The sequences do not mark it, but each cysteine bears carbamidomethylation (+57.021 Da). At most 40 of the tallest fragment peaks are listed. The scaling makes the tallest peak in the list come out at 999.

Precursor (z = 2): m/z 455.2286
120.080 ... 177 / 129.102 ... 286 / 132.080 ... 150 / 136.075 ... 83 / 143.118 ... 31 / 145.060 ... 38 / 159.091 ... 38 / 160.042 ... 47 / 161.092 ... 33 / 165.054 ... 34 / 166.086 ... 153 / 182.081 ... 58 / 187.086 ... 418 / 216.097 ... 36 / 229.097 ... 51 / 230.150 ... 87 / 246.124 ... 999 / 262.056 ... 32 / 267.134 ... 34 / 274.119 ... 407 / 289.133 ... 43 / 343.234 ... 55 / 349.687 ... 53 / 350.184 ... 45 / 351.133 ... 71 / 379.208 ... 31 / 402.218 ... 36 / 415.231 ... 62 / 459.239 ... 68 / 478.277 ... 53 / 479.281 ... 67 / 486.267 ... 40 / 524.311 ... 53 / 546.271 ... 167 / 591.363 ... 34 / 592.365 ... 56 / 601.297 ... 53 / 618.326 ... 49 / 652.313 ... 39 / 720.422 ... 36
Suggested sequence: SGIKCPTF
Match confidence: 99%
Modifications: only the fixed ones
Calculated monoisotopic mass: 908.4426 Da
Precursor error: +0.1 ppm
Cleavages seen: 5 of 7
Source protein: Staphylococcal nuclease domain-containing protein 1 (SND1, Q7KZF4)
Organism: Homo sapiens
Neutral mass: 908.443 Da
Explained peaks:
- 120.080: imm(F)
- 145.060: b2
- 166.086: y1
- 230.150: a3
- 267.134: y2
- 546.271: b5
- 652.313: y5

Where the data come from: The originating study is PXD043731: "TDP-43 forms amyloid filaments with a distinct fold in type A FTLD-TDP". The sample under study is from Homo sapiens. The digestion used chymotrypsin. Acquisition details: instrument Orbitrap Eclipse, fragmentation HCD.